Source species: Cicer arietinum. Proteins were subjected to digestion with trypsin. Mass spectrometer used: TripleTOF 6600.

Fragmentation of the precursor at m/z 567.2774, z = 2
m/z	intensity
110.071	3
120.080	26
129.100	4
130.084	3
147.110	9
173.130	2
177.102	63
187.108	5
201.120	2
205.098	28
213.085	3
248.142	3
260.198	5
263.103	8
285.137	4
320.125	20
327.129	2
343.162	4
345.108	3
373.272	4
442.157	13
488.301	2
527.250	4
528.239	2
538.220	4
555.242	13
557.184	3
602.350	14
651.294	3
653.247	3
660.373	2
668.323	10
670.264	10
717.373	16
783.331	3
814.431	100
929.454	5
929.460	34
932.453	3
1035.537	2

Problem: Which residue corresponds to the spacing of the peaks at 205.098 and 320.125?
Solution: Between the peaks lies a gap of 115.027, matching aspartate (D), for which the residue mass is 115.027.

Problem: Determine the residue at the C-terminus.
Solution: K, that is, lysine.

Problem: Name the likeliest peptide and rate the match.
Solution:
1) GFDPDNDLIK (99%)

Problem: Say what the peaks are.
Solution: imm(F) = 120.080, y1-NH3 = 130.084, y1 = 147.110, a2 = 177.102, b2 = 205.098, int DP = 213.085, y2 = 260.198, int FD = 263.103, b3 = 320.125, int PDN = 327.129, int NDL = 343.162, int DPDN = 442.157, y4 = 488.301, int PDNDL = 555.242, y5 = 602.350, int PDNDLI = 668.323, y6 = 717.373, y7 = 814.431, y8 = 929.460